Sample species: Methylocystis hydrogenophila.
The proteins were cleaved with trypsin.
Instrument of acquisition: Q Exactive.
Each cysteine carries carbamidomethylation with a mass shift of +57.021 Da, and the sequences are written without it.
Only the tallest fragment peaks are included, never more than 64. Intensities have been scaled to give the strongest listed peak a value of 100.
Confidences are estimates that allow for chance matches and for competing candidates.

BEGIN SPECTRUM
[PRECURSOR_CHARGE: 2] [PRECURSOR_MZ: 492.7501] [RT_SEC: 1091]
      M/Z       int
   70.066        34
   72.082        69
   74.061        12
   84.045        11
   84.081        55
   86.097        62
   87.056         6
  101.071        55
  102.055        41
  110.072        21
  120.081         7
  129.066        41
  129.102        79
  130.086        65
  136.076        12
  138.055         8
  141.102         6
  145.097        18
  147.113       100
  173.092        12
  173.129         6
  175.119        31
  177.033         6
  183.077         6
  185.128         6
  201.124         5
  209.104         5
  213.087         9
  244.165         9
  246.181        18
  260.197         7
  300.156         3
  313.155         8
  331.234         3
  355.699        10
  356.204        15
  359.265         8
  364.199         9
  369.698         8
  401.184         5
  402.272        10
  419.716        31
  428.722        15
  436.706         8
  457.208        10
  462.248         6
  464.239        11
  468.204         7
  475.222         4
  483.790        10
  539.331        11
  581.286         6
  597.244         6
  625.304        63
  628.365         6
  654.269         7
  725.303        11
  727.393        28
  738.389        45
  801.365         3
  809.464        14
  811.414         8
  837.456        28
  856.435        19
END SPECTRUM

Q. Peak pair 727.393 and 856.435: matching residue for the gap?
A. A residue mass of 129.043, that of glutamate (E), matches the observed gap of 129.042.

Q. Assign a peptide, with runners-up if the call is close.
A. GAEGMHAAIK
Estimated probability: 99%

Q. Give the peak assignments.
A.
Imm-E-H2O: 84.05
Imm-K-NH3: 84.08
Imm-L/I: 86.10
a2: 101.07
Imm-E: 102.06
Imm-H: 110.07
b2: 129.07
y1-H2O: 129.10
y1-NH3: 130.09
y1: 147.11
int(AI): 185.13
int(HA): 209.10
y2: 260.20
y3: 331.23
y7++: 364.20
y4: 402.27
y8-H2O++: 419.72
y8++: 428.72
y9++: 464.24
y5: 539.33
b7: 654.27
b8: 725.30
y7: 727.39
y8: 856.44
Probable co-eluting peptide: AQRPGDIVK/2 at m/z 492.28, with y2 246.18, b3 356.20, y3 359.27, b6 625.30, y6 628.37, b7 738.39, b8 837.46